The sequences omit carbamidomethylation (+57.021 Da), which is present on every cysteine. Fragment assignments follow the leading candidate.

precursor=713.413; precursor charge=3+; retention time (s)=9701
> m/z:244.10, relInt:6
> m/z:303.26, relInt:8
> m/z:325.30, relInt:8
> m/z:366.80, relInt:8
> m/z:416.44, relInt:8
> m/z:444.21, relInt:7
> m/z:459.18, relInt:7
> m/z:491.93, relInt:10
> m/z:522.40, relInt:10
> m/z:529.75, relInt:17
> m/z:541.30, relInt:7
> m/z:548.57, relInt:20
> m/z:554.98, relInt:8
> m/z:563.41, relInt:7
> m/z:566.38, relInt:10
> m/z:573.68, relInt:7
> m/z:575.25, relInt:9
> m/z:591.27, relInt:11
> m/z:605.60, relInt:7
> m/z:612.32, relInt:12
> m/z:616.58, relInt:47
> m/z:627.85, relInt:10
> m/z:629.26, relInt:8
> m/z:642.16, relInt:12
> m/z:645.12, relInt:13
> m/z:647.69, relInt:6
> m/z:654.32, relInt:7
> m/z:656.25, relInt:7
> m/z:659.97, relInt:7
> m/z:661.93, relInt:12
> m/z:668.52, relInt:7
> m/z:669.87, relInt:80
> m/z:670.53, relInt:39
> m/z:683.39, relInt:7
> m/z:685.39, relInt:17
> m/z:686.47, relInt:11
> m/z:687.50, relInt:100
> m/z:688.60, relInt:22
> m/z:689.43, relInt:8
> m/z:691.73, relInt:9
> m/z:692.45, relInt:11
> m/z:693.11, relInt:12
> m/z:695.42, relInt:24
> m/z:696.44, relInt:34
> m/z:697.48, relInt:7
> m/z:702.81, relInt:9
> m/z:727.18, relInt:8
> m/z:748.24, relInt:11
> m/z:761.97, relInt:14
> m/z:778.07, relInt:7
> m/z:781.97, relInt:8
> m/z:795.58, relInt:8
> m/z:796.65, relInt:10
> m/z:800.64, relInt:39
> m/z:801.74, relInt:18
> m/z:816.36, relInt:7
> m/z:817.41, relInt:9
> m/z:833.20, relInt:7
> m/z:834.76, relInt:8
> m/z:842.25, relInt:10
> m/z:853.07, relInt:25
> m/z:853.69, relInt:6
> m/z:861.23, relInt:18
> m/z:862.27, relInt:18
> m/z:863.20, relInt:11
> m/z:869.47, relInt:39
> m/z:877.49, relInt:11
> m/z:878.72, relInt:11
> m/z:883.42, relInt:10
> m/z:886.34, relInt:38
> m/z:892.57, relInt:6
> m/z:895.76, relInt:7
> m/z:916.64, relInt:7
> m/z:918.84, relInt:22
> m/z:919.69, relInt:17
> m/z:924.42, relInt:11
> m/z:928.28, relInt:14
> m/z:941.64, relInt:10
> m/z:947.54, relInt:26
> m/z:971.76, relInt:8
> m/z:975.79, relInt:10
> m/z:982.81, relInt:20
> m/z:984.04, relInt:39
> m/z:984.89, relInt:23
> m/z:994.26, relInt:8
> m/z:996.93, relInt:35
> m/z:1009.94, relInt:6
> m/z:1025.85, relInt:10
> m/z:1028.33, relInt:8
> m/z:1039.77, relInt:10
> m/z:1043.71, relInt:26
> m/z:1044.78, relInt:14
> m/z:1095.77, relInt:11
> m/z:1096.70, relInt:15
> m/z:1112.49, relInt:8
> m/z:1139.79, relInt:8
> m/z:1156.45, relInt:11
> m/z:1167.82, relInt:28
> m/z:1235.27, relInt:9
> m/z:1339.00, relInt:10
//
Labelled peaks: 303.26 (y_3); 416.44 (y_4); 491.93 (b_8^2); 522.40 (y_10^2); 548.57 (b_9^2); 605.60 (b_10^2); 612.32 (b_5); 616.58 (y_6); 669.87 (b_11^2); 687.50 (y_7); 688.60 (y_7 13C); 761.97 (b_13^2); 796.65 (b_14-H2O^2); 800.64 (y_8); 801.74 (y_8 13C); 853.07 (b_15-H2O^2); 862.27 (b_15^2); 869.47 (b_7); 886.34 (y_16^2); 918.84 (b_16^2); 982.81 (b_8); 984.04 (y_18^2); 996.93 (b_18^2); 1043.71 (y_10); 1044.78 (y_10 13C); 1095.77 (b_9); 1139.79 (y_11-NH3); 1339.00 (b_11)
Peptide: (carb)-KPVPFQELLNEIASLLGVK, 60%; or K(carb)PVPFQELLNEIASLLGVK, 25%
The doubt is over which residue is modified.
Neutral mass: 2137.217 Da

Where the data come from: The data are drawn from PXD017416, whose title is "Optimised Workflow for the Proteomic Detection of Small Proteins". The sample was prepared from Bacillus subtilis subsp. subtilis str. 168. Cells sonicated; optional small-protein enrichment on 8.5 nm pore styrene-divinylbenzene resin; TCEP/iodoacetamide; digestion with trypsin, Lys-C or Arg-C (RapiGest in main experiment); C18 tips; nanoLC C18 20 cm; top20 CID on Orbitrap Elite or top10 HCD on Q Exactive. Recorded for this sample: strain: 168 trp+; material: cells; extract: Lys-C digest; method: LTQ Orbitrap Elite, CID. Proteolysis: trypsin. Spectra were acquired by CID fragmentation. MS2 resolution: low (0.5 m/z tolerance).